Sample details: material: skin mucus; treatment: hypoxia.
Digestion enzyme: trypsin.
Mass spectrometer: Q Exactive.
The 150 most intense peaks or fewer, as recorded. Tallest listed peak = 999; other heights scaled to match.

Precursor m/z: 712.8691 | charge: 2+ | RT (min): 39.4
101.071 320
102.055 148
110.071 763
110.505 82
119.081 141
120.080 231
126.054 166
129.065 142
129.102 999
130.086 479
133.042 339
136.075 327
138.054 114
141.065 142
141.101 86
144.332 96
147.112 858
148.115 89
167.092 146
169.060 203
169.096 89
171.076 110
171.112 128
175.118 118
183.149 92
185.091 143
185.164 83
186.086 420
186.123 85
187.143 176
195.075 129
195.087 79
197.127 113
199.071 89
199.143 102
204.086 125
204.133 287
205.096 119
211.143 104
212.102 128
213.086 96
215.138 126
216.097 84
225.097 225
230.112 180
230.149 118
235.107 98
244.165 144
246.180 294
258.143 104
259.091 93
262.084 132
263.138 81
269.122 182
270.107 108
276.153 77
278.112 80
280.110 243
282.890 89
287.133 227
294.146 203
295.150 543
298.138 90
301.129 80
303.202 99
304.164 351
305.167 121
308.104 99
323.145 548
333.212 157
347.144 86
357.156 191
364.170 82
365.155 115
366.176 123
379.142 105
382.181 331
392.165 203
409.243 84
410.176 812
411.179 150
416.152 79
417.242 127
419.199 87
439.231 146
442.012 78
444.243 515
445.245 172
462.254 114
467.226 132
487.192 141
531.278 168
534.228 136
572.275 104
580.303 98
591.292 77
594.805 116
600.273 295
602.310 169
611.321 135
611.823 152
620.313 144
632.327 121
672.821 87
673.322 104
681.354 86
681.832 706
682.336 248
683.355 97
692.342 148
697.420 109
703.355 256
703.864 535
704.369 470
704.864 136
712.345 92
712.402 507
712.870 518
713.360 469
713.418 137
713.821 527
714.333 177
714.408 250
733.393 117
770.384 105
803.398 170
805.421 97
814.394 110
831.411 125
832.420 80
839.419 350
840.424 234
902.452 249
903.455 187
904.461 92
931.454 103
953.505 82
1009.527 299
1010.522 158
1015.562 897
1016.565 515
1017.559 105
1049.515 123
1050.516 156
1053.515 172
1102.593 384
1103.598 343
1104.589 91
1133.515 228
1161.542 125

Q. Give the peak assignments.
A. 101.071 a_2, 102.055 imm E, 110.071 imm H, 129.065 b_2, 129.102 y_1-H2O, 130.086 y_1-NH3, 147.112 y_1, 148.115 y_1 isotope, 186.086 b_3, 246.180 y_2, 295.150 a_4, 323.145 b_4, 333.212 y_3, 382.181 a_5, 392.165 b_5-H2O, 410.176 b_5, 411.179 b_5 isotope, 444.243 y_4-H2O, 445.245 y_4-H2O isotope, 462.254 y_4, 591.292 y_5, 611.321 y_11-H2O++, 611.823 y_11-H2O++ isotope, 620.313 b_7, 683.355 int. PLLTEE, 692.342 y_6, 703.864 precursor-H2O++, 704.369 precursor-H2O++ isotope, 712.870 precursor++, 733.393 b_8, 805.421 y_7, 1015.562 y_9, 1016.565 y_9 isotope, 1017.559 y_9 2nd isotope, 1102.593 y_10, 1103.598 y_10 isotope, 1161.542 b_12-H2O

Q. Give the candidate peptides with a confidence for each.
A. AGGHSPLLTEESVK (good)

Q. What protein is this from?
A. Beta/gamma crystallin 'Greek key' domain-containing protein (A0A671WJC7), residues 233 to 246.